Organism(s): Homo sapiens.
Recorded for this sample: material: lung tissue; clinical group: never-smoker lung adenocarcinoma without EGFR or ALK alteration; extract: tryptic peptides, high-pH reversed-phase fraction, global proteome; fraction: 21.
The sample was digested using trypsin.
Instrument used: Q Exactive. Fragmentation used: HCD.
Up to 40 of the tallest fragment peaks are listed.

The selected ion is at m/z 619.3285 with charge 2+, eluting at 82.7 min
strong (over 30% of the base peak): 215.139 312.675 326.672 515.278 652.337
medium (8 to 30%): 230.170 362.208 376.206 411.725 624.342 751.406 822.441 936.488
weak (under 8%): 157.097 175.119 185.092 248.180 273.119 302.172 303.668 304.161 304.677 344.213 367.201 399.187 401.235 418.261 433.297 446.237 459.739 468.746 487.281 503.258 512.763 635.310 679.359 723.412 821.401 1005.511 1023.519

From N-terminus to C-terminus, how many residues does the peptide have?
It has 10 residues.

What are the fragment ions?
215.139 y(2); 302.172 y(3); 344.213 b(1); 401.235 b(2); 515.278 b(3); 652.337 b(4); 751.406 b(5); 376.206 b(5)(2+); 822.441 b(6); 411.725 b(6)(2+); 936.488 b(7); 468.746 b(7)(2+); 1023.519 b(8); 399.187 y(4)-NH3; 635.310 b(4)-NH3; 367.201 b(5)-H2O(2+); 459.739 b(7)-H2O(2+); 1005.511 b(8)-H2O; 503.258 b(8)-H2O(2+); 487.281 a(3); 624.342 a(4); 723.412 a(5); 157.097 internal SP-CO; 185.092 internal SP; 273.119 internal ANS; 230.170 cleaved tag

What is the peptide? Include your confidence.
1. (tmt)-NGNHVANSPV 0.99

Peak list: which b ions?
b1, b2, b3, b4, b5, b6, b7 and b8.

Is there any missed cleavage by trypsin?
No site was missed.

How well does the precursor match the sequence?
With a calculated m/z of 619.3280, the error comes to +0.9 ppm.